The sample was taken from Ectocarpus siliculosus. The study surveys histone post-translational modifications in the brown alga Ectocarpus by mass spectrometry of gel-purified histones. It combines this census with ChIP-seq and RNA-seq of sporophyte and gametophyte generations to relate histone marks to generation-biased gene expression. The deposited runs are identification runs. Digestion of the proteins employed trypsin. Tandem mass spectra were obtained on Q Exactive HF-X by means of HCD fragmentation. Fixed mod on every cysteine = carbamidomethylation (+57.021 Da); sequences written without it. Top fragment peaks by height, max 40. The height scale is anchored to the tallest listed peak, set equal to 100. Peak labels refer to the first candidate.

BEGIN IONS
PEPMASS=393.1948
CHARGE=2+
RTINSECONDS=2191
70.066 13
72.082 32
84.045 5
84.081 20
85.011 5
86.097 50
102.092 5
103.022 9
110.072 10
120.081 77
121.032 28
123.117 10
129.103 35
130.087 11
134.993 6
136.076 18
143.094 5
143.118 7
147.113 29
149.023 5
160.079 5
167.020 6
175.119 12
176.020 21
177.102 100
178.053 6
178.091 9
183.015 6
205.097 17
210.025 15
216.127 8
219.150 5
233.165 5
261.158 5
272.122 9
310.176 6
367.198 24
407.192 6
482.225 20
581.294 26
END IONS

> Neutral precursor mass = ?
784.375 Da, calculated as (m/z − 1.00728) × 2.

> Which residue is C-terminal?
K, that is, lysine.

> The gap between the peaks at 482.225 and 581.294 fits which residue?
It works out to 99.069, which fits valine (V) (residue mass 99.068).

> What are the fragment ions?
147.113 -> y1 | 310.176 -> y2 | 367.198 -> y3 | 482.225 -> y4 | 581.294 -> y5 | 205.097 -> b2 | 129.103 -> y1-H2O | 130.087 -> y1-NH3 | 177.102 -> a2 | 272.122 -> internal VDG | 72.082 -> imm(V) | 84.081 -> imm(K-NH3) | 120.081 -> imm(F) | 136.076 -> imm(Y)

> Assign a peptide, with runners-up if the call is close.
GFVDGYK
Probability correct: 99%
Lower-ranked matches: none

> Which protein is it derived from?
Uncharacterized protein (Esi_0012_0107, D8LDI8), residues 75 to 81.

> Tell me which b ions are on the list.
b2.

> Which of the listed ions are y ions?
y1, y2, y3, y4 and y5.

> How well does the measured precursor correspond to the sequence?
Referenced to the computed m/z of 393.1951, the error is -0.6 ppm.